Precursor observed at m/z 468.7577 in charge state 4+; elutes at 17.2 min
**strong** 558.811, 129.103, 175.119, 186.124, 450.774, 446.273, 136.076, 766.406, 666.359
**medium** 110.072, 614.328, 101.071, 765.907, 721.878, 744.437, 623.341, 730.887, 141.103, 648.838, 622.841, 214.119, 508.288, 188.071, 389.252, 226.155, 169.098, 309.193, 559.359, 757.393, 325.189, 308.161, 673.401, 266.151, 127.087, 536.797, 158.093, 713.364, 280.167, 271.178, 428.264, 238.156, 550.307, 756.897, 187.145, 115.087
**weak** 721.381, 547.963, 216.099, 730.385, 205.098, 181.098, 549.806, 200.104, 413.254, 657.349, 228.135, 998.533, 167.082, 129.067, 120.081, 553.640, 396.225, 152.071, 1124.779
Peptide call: NVKAQSQTDRANLGTLR
Assignment confidence: very high
Next best: none
PTMs: none | Elemental formula: C76H134N28O27 | Mass error: +2.3 ppm | Backbone bonds with an ion: 14 of 16
Matched peaks: 175.119: y1; 389.252: y3; 446.273: y4; 559.359: y5; 673.401: y6; 744.437: y7; 450.774: y8++; 508.288: y9++; 558.811: y10++; 622.841: y11++; 666.359: y12++; 730.385: y13++; 765.907: y14++; 553.640: y15+++; 214.119: b2; 413.254: b4; 158.093: y1-NH3; 271.178: y2-NH3; 428.264: y4-H2O; 998.533: y9-NH3; 549.806: y10-H2O++; 614.328: y11-NH3++; 657.349: y12-H2O++; 721.381: y13-H2O++; 721.878: y13-NH3++; 756.897: y14-H2O++; 757.393: y14-NH3++; 325.189: b3-NH3; 396.225: b4-NH3; 186.124: a2; 200.104: int. AQ; 216.099: int. QS; 228.135: int. NL; 101.071: immonium Q; 623.341: y11++ iso1; 766.406: y14++ iso1

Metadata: The sample is from Homo sapiens. Ions fragmented via HCD.